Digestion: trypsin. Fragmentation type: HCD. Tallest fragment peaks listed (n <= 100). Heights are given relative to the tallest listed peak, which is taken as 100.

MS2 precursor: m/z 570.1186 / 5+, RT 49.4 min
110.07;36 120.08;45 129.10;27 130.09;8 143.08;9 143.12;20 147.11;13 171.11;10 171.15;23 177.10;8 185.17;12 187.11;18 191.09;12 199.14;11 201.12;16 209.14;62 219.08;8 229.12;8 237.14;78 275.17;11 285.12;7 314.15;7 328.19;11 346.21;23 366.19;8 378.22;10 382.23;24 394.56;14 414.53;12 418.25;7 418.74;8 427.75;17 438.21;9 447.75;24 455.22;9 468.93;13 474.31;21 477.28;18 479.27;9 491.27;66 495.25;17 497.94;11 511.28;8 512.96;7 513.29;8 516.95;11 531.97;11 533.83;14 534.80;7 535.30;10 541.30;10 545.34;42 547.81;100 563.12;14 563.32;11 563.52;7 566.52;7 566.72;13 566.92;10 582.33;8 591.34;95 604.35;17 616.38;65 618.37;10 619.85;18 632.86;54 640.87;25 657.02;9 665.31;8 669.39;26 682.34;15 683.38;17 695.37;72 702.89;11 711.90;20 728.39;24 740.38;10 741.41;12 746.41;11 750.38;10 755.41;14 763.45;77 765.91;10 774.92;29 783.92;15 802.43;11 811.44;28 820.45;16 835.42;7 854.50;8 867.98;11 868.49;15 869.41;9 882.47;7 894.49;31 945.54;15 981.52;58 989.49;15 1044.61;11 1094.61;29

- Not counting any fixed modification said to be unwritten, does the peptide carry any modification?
  No modifications to list.

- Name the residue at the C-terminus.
  Lysine, written K.

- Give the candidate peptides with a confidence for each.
  HVFKDKVVLDVGSGTGILSMFAAKAGAK (0.99)

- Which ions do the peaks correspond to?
  m/z 147.11: y1
m/z 275.17: y3
m/z 346.21: y4
m/z 474.31: y5
m/z 545.34: y6
m/z 616.38: y7
m/z 763.45: y8
m/z 382.23: y8^2
m/z 894.49: y9
m/z 447.75: y9^2
m/z 981.52: y10
m/z 491.27: y10^2
m/z 1094.61: y11
m/z 547.81: y11^2
m/z 604.35: y12^2
m/z 632.86: y13^2
m/z 683.38: y14^2
m/z 711.90: y15^2
m/z 783.92: y17^2
m/z 237.14: b2
m/z 378.22: b6^2
m/z 854.50: b7
m/z 427.75: b7^2
m/z 477.28: b8^2
m/z 533.83: b9^2
m/z 591.34: b10^2
m/z 394.56: b10^3
m/z 640.87: b11^2
m/z 669.39: b12^2
m/z 741.41: b14^2
m/z 820.45: b16^2
m/z 129.10: y1-H2O
m/z 130.09: y1-NH3
m/z 201.12: y2-NH3
m/z 702.89: y15-H2O^2
m/z 774.92: y17-H2O^2
m/z 366.19: b3-H2O
m/z 418.74: b7-H2O^2
m/z 582.33: b10-H2O^2
m/z 811.44: b16-H2O^2
m/z 867.98: b17-H2O^2
m/z 209.14: a2
m/z 566.52: precursor-H2O^5
m/z 566.72: precursor-NH3^5
m/z 143.08: internal AA
m/z 143.12: internal GI-CO
m/z 171.11: internal GI
m/z 171.15: internal VV-CO
m/z 191.09: internal SM-CO
m/z 199.14: internal VV
m/z 219.08: internal SM
m/z 229.12: internal LD
m/z 328.19: internal VLD
m/z 110.07: imm(H)
m/z 120.08: imm(F)
m/z 566.92: precursor-NH3^5 13C
m/z 868.49: b17-H2O^2 13C

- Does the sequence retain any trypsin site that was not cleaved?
  Missed after K4, K6 and K24; count 3.

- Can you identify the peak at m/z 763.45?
  At m/z 763.45 the ion is y8, which denotes the last 8 residues (FAAKAGAK), charge 1+.